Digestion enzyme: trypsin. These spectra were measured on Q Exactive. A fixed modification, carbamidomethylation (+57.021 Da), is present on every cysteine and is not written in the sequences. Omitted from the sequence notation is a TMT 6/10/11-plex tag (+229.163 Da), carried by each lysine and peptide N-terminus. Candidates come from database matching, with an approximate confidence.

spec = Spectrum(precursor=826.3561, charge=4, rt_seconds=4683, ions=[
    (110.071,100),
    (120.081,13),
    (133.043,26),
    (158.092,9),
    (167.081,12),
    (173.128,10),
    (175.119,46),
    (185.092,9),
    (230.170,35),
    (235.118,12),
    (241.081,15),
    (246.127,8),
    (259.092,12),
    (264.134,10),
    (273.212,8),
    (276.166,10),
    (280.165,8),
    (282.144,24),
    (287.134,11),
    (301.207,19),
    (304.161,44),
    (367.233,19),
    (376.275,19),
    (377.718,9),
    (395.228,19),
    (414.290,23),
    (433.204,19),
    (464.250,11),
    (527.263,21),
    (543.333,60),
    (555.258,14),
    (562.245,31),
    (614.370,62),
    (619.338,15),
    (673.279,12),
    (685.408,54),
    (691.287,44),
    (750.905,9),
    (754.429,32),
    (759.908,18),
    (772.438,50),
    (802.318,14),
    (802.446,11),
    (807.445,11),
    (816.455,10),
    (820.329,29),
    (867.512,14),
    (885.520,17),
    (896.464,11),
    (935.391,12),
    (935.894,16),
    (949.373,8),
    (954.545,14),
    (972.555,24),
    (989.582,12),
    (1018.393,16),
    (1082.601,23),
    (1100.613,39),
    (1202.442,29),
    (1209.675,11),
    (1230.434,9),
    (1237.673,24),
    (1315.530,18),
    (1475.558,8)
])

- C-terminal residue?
  R (arginine).

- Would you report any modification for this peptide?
  Yes, it bears phosphorylation on S17 and phosphorylation on S19.

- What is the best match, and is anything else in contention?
  ALEAASLSQHPPSLCIS[+79.9663]DS[+79.9663]EEEEEER (strong)

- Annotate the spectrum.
  imm. H at 110.07, b4 at 614.37, b3 at 543.33, b5 at 685.41, b6 at 772.44, y1 at 175.12, y5 at 691.29, y2 at 304.16, b9 at 1100.61, tag ion at 230.17, b6-H2O at 754.43, y4 at 562.25, y6 at 820.33, imm. C(cam) at 133.04, b8 at 972.56, PPS internal at 282.14, b10 at 1237.67, b9-H2O at 1082.60, b2 at 414.29, b1 at 301.21, PPSL internal at 395.23, y3 at 433.20, b13++ at 759.91, b7 at 885.52, y8-H3PO4 at 1018.39, EE-H2O internal at 241.08, b10++ at 619.34, PPSLC internal at 555.26, b7-H2O at 867.51, b8-H2O at 954.55, y6-H2O at 802.32, y5-H2O at 673.28, HP internal at 235.12, PS-H2O internal at 167.08, EE internal at 259.09, b14-H2O++ at 807.45, a10 at 1209.68, b15++ at 896.46, y2-NH3 at 287.13, PPS-H2O internal at 264.13, b14++ at 816.46, PS internal at 185.09, b13-H2O++ at 750.91, y1-NH3 at 158.09, a1 at 273.21, y7 at 949.37

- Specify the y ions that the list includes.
  y1, y2, y3, y4, y5, y6 and y7.

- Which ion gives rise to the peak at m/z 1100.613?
  The peak at m/z 1100.613 belongs to b9, i.e. the first 9 residues (ALEAASLSQ), charge 1+.

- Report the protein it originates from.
  Ribosomal RNA-processing protein 8 (RRP8, O43159), residues 46 to 71.